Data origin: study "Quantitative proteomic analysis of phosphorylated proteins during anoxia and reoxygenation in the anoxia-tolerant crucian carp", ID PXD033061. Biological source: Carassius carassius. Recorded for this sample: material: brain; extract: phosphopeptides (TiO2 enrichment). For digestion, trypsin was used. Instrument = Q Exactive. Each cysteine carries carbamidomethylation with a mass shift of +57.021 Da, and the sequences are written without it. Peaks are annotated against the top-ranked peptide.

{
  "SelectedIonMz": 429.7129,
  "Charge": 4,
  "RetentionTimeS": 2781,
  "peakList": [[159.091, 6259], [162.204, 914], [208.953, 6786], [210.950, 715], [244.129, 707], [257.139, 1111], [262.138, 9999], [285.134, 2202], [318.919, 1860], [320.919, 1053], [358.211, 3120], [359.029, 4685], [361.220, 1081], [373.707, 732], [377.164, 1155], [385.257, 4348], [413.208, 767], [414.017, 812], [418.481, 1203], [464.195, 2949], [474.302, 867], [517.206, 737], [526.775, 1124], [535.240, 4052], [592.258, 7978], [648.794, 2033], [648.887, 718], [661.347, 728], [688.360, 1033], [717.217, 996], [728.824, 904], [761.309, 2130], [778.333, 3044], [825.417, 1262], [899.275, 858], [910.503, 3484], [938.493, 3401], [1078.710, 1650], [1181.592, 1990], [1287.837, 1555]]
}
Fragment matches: 262.138 (y(2)+) | 377.164 (y(3)+) | 464.195 (y(4)+) | 592.258 (y(6)+) | 778.333 (y(7)+) | 938.493 (b(7)+) | 1181.592 (b(9)+) | 244.129 (y(2)-H2O+) | 761.309 (y(7)-NH3+) | 728.824 (y(12)-H2O++) | 910.503 (a(7)+) | 257.139 (int(FH-CO)) | 285.134 (int(FH)) | 159.091 (imm. W)
Assignment: LKQFHFHWGASDDK
Chance of being right: 90%
Modified residues: none
Formula: C80H110N22O21
Backbone bonds with an ion: 6 of 13
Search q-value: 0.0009
Measured neutral mass: 1714.822 Da
Residues whose order the peaks leave open: L1-H7, D13-K14